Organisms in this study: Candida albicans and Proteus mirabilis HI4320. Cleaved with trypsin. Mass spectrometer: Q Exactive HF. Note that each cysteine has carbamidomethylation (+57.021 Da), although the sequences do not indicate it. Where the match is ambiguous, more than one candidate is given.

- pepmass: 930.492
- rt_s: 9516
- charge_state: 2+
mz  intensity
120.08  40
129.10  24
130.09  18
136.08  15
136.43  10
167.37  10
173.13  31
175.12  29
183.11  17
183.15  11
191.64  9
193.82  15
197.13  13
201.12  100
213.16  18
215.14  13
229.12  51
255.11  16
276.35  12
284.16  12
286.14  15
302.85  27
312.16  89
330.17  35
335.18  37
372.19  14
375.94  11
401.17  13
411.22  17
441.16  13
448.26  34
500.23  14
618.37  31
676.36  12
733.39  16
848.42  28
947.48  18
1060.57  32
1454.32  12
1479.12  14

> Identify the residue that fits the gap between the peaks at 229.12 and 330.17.
They sit 101.05 apart, and that matches threonine (T) (residue mass 101.05).

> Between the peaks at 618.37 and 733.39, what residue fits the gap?
The gap equals 115.02 and corresponds to aspartate (D), which has a residue mass of 115.03.

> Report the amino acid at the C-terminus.
K, lysine.

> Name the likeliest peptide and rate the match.
1. DLTVGNTVLVDDGLIGMK - 0.99

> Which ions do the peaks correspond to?
y1-H2O at 129.10; y1-NH3 at 130.09; internal LT-H2O at 197.13; a2 at 201.12; internal VL at 213.16; internal LT at 215.14; b2 at 229.12; internal DGL at 286.14; b3-H2O at 312.16; b3 at 330.17; y3 at 335.18; internal TVGN at 372.19; internal DDGL at 401.17; b4-H2O at 411.22; y4 at 448.26; y6 at 618.37; y7 at 733.39; y8 at 848.42; y9 at 947.48; y10 at 1060.57

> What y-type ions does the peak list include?
y3, y4, y6, y7, y8, y9 and y10.